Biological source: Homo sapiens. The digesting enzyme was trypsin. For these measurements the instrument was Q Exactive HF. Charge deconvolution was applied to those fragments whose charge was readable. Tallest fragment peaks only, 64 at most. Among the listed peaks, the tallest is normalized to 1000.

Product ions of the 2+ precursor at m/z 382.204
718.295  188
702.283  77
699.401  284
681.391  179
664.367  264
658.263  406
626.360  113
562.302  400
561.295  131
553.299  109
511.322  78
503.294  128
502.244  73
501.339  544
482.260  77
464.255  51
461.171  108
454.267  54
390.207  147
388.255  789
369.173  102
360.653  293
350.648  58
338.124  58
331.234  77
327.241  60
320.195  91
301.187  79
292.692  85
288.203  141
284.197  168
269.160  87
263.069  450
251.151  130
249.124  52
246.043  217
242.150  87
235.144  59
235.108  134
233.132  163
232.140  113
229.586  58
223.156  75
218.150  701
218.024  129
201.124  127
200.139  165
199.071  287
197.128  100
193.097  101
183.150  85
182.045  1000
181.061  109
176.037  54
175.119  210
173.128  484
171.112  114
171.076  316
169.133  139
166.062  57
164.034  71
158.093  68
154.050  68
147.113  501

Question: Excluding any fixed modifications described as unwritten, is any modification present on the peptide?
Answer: Yes, modified as follows: oxidation on M2.

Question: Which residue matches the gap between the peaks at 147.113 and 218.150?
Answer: The residue mass of alanine (A) is 71.037, which matches the gap of 71.037.

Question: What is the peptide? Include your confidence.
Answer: DM(ox)IGIAK
Match confidence: confident, 99%
Close rivals: none

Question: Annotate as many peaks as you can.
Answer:
- 147.113: y1
- 218.150: y2
- 331.234: y3
- 388.255: y4
- 501.339: y5
- 263.069: b2
- 200.139: y2-H2O
- 201.124: y2-NH3
- 199.071: b2-CH4SO
- 482.260: b5-CH4SO
- 553.299: b6-CH4SO
- 242.150: internal GIA
- 284.197: internal IGI

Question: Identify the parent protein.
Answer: ATP-dependent RNA helicase DDX42 (DDX42, Q86XP3), residues 292 to 298.